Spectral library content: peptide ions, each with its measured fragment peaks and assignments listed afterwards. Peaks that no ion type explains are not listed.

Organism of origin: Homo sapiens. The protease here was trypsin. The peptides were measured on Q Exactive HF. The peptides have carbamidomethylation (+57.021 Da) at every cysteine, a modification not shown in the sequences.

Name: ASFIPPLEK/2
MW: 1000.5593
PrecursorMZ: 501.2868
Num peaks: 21
120.08 72 immonium F
131.08 9 a2+
147.11 5 y1+
159.08 7 b2+
183.15 2 int(IP-CO)
207.11 7 int(SF-CO)
211.14 3 int(IP)
233.17 15 int(FI-CO)
235.11 6 int(SF)
261.16 2 int(FI)
276.16 3 y2+
288.13 34 b3-H2O+
292.18 8 y5++
306.15 9 b3+
308.20 3 int(IPP)
340.19 4 int(PLE)
389.24 1 y3+
486.29 16 y4+
583.34 100 y5+
696.43 8 y6+
843.49 3 y7+
Probability: 99%

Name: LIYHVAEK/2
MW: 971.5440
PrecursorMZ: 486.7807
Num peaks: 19
110.07 22 immonium H
129.10 44 y1-H2O+
136.08 24 immonium Y
147.11 34 y1+
199.18 100 a2+
227.18 19 b2+
258.14 7 y2-H2O+
292.16 15 y5++
347.19 17 y3+
373.70 17 y6++
400.20 26 int(YHV)
414.21 11 int(IYH)
430.24 10 y7++
446.26 24 y4+
471.23 11 int(YHVA)
527.30 5 b4+
583.32 27 y5+
746.38 63 y6+
859.46 14 y7+
Probability: 99%

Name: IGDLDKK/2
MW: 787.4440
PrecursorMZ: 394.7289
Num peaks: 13
129.10 100 y1-H2O+
130.09 12 y1-NH3+
143.12 13 a2+
147.11 11 y1+
171.11 12 b2+
275.21 28 y2+
286.14 7 b3+
313.17 30 b6-NH3++
338.19 7 y6++
390.24 11 y3+
503.32 13 y4+
618.34 13 y5+
675.37 76 y6+
Probability: 99%

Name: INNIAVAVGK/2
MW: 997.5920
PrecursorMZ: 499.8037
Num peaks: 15
147.11 50 y1+
200.14 98 a2+
204.13 42 y2+
228.13 100 b2+
229.09 10 int(NN)
242.15 16 int(AVA)
299.17 11 int(NIA)
303.20 16 y3+
342.18 28 b3+
374.24 31 y4+
473.31 16 y5+
544.34 43 y6+
771.48 15 y8+
868.49 9 y9-NH3+
885.51 26 y9+
Probability: 99%

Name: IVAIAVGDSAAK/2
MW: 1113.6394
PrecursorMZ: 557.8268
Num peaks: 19
129.10 88 y1-H2O+
143.12 22 int(VA-CO)
147.11 46 y1+
157.13 29 int(AI-CO)
171.11 22 int(VA)
185.13 11 int(AI)
185.16 100 a2+
201.12 31 y2-NH3+
213.16 69 b2+
218.15 16 y2+
256.17 10 int(AIA)
284.20 58 b3+
355.24 11 int(VAIA)
376.22 12 y4+
548.27 28 y6+
647.34 26 y7+
718.37 57 y8+
831.45 16 y9+
902.49 65 y10+
Probability: 99%